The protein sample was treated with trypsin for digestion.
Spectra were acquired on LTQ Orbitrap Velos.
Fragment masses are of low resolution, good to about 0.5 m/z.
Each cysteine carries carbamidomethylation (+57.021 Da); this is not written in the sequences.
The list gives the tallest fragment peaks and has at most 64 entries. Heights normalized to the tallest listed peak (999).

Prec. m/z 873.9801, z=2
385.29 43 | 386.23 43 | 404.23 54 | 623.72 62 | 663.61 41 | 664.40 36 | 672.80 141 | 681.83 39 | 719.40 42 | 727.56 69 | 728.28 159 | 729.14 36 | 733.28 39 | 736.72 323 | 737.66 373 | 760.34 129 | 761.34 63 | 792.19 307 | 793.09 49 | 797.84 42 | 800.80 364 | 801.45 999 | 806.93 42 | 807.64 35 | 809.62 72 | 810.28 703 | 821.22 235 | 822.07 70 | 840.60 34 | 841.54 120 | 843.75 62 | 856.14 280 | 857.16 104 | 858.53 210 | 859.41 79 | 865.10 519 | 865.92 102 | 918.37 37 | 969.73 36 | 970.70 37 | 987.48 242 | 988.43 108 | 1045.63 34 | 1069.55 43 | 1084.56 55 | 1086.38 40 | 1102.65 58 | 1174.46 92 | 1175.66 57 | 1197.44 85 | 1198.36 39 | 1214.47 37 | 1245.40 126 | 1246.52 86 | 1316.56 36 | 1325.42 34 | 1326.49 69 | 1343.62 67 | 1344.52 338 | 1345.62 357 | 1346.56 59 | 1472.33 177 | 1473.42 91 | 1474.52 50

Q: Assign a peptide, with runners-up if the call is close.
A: FKQLQDEREAVQKK [very strong]

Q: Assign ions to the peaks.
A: y3-H2O 385.29, b3 404.23, b11++ or y11++ 672.80, y12++ or b12++ 736.72, b6 760.34, b6 isotope 761.34, y13++ or b13++ 800.80, y7 858.53, y7 isotope 859.41, prec-H2O++ 865.10, y8 987.48, y8 isotope 988.43, b8 1045.63, y9-H2O 1084.56, y9 1102.65, b9 1174.46, b10 1245.40, b10 isotope 1246.52, a11 1316.56, y11 1343.62, b11 1344.52, b11 isotope 1345.62

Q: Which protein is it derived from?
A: Isoform 2 of Spectrin beta chain, non-erythrocytic 1 (SPTBN1, Q01082-3), residues 32 to 45.

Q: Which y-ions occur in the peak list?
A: y7, y8, y9 and y11.

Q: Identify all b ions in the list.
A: b3, b6, b8, b9, b10 and b11.

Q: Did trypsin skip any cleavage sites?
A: 3: after K2, R8 and K13.